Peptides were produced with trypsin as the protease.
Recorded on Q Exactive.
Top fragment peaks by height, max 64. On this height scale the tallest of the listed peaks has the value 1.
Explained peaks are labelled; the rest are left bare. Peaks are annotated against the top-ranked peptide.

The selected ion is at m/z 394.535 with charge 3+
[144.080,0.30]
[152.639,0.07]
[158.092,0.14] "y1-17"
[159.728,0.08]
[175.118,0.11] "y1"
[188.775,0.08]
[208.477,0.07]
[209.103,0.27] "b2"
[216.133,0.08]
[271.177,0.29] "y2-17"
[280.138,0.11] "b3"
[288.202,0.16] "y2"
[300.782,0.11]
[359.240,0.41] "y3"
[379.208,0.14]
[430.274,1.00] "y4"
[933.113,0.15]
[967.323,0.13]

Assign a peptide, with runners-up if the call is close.
AHADDELAALR, probability 0.99

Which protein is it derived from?
Nestin (NES, P48681), residues 54 to 64.

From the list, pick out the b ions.
b2 and b3.